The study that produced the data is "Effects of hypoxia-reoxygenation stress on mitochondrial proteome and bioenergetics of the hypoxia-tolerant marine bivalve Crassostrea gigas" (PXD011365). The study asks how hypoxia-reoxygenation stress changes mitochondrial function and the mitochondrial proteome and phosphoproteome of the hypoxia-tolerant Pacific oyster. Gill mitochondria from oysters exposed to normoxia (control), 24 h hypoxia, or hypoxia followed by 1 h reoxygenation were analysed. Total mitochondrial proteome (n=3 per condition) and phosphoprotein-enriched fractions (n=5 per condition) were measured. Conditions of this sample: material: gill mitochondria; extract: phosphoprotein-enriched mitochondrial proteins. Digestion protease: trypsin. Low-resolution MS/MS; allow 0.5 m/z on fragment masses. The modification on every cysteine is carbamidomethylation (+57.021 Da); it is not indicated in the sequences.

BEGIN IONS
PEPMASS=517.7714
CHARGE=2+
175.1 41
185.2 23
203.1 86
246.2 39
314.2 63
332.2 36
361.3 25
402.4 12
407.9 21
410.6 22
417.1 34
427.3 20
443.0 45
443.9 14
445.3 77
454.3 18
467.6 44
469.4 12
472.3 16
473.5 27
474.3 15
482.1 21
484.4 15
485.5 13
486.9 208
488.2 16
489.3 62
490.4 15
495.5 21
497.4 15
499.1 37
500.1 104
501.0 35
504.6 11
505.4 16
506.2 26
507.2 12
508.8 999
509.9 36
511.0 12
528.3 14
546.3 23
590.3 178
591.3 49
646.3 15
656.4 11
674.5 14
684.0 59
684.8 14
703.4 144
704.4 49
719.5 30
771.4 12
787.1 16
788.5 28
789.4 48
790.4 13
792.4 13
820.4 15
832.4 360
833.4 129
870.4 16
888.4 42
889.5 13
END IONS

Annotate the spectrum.
ion	m/z
y2	246.2
y3	361.3
y4	489.3
y5	590.3
y6	703.4
y7	832.4
b2	203.1
b3	332.2
b4	445.3
b5	546.3
b7	789.4
b8	888.4
b2-H2O	185.2
b3-H2O	314.2
a2	175.1
precursor-H2O++	508.8
y4 isotope	490.4
y5 isotope	591.3
y6 isotope	704.4
b7 isotope	790.4
y7 isotope	833.4
b8 isotope	889.5

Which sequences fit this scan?
TTEITQDVK (confidence 99%)

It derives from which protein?
Uncharacterized protein (CGI_10002918, K1QSH9), residues 93 to 101.

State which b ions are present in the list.
b2, b3, b4, b5, b7 and b8.

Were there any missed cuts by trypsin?
There are none.

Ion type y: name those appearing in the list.
y2, y3, y4, y5, y6 and y7.